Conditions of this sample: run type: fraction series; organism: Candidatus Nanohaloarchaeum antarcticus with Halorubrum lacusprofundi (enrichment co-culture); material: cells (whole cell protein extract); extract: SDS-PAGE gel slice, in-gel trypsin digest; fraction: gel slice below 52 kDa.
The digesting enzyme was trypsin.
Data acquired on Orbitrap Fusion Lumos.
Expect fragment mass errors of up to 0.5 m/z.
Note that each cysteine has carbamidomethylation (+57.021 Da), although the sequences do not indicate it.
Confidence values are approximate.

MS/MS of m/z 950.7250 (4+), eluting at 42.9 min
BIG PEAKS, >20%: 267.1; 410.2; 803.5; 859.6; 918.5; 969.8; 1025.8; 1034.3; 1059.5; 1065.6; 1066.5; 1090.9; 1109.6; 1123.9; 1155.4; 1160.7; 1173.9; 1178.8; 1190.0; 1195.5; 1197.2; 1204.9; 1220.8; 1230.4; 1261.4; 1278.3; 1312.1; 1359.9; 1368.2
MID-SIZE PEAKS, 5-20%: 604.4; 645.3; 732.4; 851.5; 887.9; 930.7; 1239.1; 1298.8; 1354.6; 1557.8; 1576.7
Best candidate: VDPSIRPAEETQVSFDFREAALYLFDAQTGDALK
Confidence: 0.90
Lower-ranked matches: none close
Chemical formula: C170H259N43O56
Calculated monoisotopic mass: 3798.8741 Da
Bond coverage: 11 of 33
Neutral mass: 3798.871 Da
Residues the ladder does not order: V1-T11, S14-A21, T29-K34
Labelled peaks:
* 604.4 = y6+
* 732.4 = y7+
* 803.5 = y8+
* 918.5 = y9+
* 1065.6 = y10+
* 1066.5 = y10+ isotope
* 1173.9 = b21++
* 1178.8 = y11+
* 1190.0 = y21++
* 1195.5 = b11+
* 1230.4 = b22++
* 1239.1 = y22++
* 1312.1 = b23++
* 1368.2 = b24++
* 1557.8 = y28-H2O++